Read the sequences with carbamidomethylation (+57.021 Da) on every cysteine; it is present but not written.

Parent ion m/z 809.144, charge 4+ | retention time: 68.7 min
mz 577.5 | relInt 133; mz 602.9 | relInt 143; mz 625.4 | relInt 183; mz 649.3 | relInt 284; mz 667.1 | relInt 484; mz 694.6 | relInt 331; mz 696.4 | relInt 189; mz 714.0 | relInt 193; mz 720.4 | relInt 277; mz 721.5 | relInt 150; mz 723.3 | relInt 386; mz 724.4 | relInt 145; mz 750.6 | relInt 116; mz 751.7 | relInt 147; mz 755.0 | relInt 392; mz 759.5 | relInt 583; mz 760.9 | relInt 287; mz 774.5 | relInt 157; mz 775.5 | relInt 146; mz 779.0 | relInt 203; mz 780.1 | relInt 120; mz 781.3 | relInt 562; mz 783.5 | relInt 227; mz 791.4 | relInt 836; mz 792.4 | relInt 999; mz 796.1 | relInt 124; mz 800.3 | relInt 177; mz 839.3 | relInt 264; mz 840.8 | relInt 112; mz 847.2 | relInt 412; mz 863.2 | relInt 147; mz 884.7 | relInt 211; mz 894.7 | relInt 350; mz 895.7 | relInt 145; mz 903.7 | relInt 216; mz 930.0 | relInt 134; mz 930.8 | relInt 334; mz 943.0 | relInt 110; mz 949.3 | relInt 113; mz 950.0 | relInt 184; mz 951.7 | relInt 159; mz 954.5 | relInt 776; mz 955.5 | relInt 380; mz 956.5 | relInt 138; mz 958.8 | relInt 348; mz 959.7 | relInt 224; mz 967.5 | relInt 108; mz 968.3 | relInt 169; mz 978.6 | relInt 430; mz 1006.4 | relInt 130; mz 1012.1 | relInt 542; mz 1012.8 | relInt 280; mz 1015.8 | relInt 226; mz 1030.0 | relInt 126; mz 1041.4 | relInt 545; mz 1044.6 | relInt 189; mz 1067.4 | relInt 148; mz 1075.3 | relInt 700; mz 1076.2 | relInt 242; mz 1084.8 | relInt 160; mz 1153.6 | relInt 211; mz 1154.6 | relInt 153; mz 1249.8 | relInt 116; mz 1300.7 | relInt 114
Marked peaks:
m/z 577.5: b11++
m/z 602.9: y16+++ or y11++
m/z 649.3: y6
m/z 667.1: y12++
m/z 694.6: y18+++
m/z 696.4: b7
m/z 720.4: y7
m/z 721.5: y7 isotope
m/z 723.3: b19+++
m/z 779.0: b14++
m/z 791.4: y8
m/z 847.2: y22+++
m/z 903.7: y16++
m/z 951.7: b17++
m/z 954.5: y9
m/z 955.5: y9 isotope
m/z 967.5: y17++
m/z 1012.1: y27+++
m/z 1015.8: b18++
m/z 1041.4: y18++
m/z 1067.4: y10
m/z 1153.6: b11
m/z 1154.6: b11 isotope
m/z 1300.7: b12
Proposed sequence: LSTSGHILTNEFQQTEDKHIYAAGDCIGK
ID confidence: 0.99
Other possibilities: none found
Molecular formula: C139H217N39O48S | Calculated mass: 3232.5459 Da | Matched intensity: 43% | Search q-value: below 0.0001 | Protein match: Dihydrolipoyl dehydrogenase (lpdA, A0A0H3K8R2) | Residues: 293-321 | Organism: Staphylococcus aureus | Residues whose order the peaks leave open: L1-S2, T3-I7, L8-E11, T15-D17, G24-K29

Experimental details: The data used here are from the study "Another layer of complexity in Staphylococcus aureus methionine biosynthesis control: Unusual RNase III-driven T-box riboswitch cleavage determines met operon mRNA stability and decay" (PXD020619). Species sampled: Staphylococcus aureus subsp. aureus str. Newman. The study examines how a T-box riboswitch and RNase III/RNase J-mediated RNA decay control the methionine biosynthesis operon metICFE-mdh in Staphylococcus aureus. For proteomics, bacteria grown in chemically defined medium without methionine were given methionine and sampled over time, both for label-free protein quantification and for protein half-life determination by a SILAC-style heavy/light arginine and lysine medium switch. Sample details: strain: Newman; material: cells; medium: chemically defined medium without methionine; treatment: methionine addition after methionine deprivation; dose: 10 mM methionine; time: 60 min after methionine addition; method: Orbitrap Elite, label-free. The enzyme used for digestion was trypsin. Fragmentation mode: CID. Fragment tolerance: 0.5 m/z.